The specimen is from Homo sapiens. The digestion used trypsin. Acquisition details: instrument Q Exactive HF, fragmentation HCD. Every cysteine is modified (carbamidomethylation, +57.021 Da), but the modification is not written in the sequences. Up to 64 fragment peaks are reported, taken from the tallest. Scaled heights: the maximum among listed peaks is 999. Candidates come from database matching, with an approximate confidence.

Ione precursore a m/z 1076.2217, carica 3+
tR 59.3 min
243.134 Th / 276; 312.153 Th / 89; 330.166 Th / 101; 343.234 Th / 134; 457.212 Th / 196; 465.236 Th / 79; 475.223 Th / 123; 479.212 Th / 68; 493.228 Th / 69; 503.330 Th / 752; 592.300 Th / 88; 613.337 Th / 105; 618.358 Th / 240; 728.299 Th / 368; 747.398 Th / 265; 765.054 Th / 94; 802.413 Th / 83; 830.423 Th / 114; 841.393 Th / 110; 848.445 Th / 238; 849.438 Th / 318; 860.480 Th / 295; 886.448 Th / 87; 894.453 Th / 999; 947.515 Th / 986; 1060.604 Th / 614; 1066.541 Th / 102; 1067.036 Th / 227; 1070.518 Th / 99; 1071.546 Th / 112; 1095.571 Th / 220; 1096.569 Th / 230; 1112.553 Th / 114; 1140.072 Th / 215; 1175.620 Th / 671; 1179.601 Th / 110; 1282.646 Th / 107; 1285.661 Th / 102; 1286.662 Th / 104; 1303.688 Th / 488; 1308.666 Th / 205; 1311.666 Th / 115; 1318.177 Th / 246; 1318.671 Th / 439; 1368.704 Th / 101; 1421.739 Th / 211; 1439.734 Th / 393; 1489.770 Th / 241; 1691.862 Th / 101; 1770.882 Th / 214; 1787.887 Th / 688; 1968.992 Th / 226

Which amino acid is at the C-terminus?
K, lysine.

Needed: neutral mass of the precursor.
3225.643 Da, calculated as (m/z − 1.00728) × 3.

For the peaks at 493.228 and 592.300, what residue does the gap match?
gap=99.072; residue=valine (V); residue mass=99.068

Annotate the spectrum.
{"503.330": "y4", "618.358": "y5 +D", "747.398": "y6 +E", "860.480": "y7 +L", "947.515": "y8 +S", "1060.604": "y9 +I", "1175.620": "y10 +D", "1303.688": "y11 +Q", "1489.770": "y12 +W", "802.413": "y13²⁺ +N", "1787.887": "y15 +PS", "894.453": "y15²⁺", "1066.541": "y19²⁺", "1140.072": "y20²⁺ +F", "1318.177": "y23²⁺ +KEV", "243.134": "b2 +LE", "330.166": "b3 +S", "493.228": "b4 +Y", "592.300": "b5 +V", "849.438": "b7 +KE", "1095.571": "b9 +VF", "1439.734": "b13", "1285.661": "y11-H2O", "1286.662": "y11-NH3", "1770.882": "y15-NH3", "312.153": "b3-H2O", "475.223": "b4-H2O", "1308.666": "b12-H2O", "1421.739": "b13-H2O", "465.236": "a4", "479.212": "int ESYV", "728.299": "int PSNWQD", "1067.036": "y19²⁺ isotope", "1096.569": "b9 isotope", "1318.671": "y23²⁺ isotope"}

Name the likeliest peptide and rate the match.
LESYVKEVFGSSLPSNWQDISLEDSRLK
Estimated confidence: probable, 90%
Other contenders: none found

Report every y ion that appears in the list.
y4, y5, y6, y7, y8, y9, y10, y11, y12, y13, y15, y19, y20 and y23.